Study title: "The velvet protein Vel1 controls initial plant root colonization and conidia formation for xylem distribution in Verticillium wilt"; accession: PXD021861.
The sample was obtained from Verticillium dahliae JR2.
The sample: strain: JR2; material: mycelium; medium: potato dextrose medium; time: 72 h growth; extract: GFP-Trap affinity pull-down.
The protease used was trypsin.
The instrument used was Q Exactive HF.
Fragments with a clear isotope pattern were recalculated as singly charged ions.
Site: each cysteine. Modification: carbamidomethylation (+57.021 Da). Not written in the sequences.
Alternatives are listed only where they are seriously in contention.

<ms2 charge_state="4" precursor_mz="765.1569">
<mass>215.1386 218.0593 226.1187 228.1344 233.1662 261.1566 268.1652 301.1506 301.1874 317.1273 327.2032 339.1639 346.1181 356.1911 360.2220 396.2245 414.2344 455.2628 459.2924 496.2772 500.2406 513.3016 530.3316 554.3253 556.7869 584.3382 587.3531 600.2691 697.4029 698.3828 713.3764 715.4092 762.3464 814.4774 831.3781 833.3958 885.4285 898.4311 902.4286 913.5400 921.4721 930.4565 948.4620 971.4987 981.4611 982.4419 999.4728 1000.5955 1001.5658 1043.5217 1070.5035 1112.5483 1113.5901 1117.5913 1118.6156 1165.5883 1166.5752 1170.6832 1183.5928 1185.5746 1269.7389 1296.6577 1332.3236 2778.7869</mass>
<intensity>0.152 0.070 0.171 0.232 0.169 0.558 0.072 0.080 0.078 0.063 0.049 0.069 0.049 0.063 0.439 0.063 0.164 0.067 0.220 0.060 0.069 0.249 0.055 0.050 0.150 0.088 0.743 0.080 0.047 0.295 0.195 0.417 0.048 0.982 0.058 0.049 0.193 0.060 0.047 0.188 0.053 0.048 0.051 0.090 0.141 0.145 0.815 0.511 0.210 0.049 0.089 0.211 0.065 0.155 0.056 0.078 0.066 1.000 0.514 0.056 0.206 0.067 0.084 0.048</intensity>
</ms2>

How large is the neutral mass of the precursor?
That works out to 3056.598 Da: (m/z − 1.00728) × 4.

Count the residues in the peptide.
31 amino acid residues.

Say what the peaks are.
261.1566 -> y2, 360.2220 -> y3, 459.2924 -> y4, 530.3316 -> y5, 587.3531 -> y6, 715.4092 -> y7, 814.4774 -> y8, 913.5400 -> y9, 1170.6832 -> y12, 1269.7389 -> y13, 215.1386 -> b2, 414.2344 -> b4, 513.3016 -> b5, 584.3382 -> b6, 713.3764 -> b7, 885.4285 -> b9, 999.4728 -> b10, 1112.5483 -> b11, 1183.5928 -> b12, 698.3828 -> y7-NH3, 268.1652 -> b3-H2O, 396.2245 -> b4-H2O, 496.2772 -> b5-NH3, 981.4611 -> b10-H2O, 982.4419 -> b10-NH3, 1165.5883 -> b12-H2O, 1166.5752 -> b12-NH3, 218.0593 -> int(GC), 228.1344 -> int(QV), 301.1506 -> int(TAQ), 317.1273 -> int(GCV), 327.2032 -> int(VVQ), 346.1181 -> int(GAGC), 356.1911 -> int(VQGA)

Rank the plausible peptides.
ITAQVAEGDNIAIFGAGCVGLSVVQGAVVNK
Confidence: firm